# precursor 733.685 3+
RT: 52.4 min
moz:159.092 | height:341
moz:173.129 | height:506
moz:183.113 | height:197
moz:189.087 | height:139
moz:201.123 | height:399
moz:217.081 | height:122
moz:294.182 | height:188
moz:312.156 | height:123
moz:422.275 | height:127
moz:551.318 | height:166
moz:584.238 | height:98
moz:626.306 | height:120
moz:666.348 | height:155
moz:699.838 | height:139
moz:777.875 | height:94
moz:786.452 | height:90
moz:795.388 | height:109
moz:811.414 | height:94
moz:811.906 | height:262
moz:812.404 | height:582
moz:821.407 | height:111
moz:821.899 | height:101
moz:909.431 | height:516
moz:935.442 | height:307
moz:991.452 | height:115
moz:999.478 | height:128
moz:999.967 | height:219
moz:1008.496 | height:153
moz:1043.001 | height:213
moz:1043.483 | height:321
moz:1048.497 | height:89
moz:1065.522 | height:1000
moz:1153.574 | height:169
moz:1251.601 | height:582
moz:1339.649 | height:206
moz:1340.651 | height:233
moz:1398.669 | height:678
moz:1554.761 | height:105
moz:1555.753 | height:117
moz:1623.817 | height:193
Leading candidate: ISEGGNSGVFWGVNEDEKFK
Chance of being right: 0.99
Other candidates: none close
Residues whose order the peaks leave open: G4-S7, G8-V9, F19-K20
Marked peaks: y2 +FK = 294.18; y3 +K = 422.28; y4 +E = 551.32; y5 +D = 666.35; y6 +E = 795.39; y7 +N = 909.43; y8 +V = 1008.50; y9 +G = 1065.52; y10 +W = 1251.60; y10++ = 626.31; y11 +F = 1398.67; y11++ = 699.84; y13 +GV = 1554.76; y17++ = 935.44; y18++ +E = 999.97; y19++ +S = 1043.48; b2 +IS = 201.12; y9-NH3 = 1048.50; y18-NH3++ = 991.45; b2-H2O = 183.11; b3-H2O = 312.16; a2 = 173.13; internal SE-CO = 189.09; internal SE = 217.08; imm(W) = 159.09; y13 isotope = 1555.75

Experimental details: Derived from Maribacter sp. MAR_2009_72. The protein sample was treated with trypsin for digestion. For these measurements the instrument was Q Exactive HF and fragmentation was done by HCD.